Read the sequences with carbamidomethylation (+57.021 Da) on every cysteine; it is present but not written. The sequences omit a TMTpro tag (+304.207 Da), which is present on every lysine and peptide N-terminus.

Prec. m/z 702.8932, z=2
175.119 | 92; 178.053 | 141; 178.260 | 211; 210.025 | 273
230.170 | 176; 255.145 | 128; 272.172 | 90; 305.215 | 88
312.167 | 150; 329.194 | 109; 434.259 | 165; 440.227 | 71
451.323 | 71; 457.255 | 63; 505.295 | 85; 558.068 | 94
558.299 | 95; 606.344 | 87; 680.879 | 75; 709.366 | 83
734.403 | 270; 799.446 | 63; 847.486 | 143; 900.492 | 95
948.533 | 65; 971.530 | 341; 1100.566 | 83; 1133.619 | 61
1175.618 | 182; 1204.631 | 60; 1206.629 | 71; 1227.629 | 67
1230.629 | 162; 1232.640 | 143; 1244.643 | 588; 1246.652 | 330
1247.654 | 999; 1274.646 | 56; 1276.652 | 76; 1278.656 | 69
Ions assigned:
175.119  y1
272.172  y2
329.194  y3
457.255  y4
558.299  y5
799.446  y7
900.492  y8
971.530  y9
434.259  b1
505.295  b2
606.344  b3
734.403  b4
847.486  b5
948.533  b6
1133.619  b8
255.145  y2-NH3
312.167  y3-NH3
440.227  y4-NH3
305.215  whole tag
Candidate: EATQITQGPR (99%)
Chemical formula: C53[13C]7H102N16[15N]2O20
Precursor error: +1.8 ppm
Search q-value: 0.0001
Protein: Neural cell adhesion molecule L1 (L1cam, P11627)
Protein positions: 515-524

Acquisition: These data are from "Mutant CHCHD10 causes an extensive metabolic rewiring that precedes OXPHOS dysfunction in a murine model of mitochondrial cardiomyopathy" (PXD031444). The sample is from Mus musculus. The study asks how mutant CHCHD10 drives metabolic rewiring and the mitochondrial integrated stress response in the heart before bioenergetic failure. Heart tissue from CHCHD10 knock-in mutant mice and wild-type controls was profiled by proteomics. Sample conditions: material: heart. Cleaved with trypsin. Run on Orbitrap Fusion Lumos, fragmented with HCD.